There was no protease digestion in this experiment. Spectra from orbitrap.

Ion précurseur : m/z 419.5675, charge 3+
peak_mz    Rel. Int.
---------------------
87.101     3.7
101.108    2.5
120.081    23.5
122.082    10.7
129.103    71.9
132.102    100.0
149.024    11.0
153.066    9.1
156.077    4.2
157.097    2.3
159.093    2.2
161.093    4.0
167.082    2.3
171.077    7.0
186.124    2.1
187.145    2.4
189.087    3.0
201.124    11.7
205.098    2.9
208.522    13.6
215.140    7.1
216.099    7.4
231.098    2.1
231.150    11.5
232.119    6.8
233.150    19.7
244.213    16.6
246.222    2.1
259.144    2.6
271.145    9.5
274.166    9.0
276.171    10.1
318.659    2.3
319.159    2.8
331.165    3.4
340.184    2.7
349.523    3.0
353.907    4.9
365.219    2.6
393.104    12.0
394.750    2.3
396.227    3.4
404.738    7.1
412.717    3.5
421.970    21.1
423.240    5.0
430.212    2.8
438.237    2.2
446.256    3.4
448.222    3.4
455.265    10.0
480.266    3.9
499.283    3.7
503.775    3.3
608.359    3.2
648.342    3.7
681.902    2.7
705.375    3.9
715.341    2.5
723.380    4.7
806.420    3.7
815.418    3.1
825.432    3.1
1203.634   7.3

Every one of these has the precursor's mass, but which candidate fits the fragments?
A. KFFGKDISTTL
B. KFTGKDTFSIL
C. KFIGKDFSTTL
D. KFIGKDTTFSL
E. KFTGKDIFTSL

Answer: A

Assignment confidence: 0.99
Labelled peaks:
y1 +L: 132.102
y2 +T: 233.150
b2 +KF: 276.171
b3 +F: 423.240
b4 +G: 480.266
b5 +K: 608.359
b6 +D: 723.380
y2-H2O: 215.140
b2-NH3: 259.144
b4-NH3²⁺: 232.119
b6-H2O: 705.375
b9-H2O²⁺: 503.775
a1: 101.108
int(FGKD): 448.222
imm(F): 120.081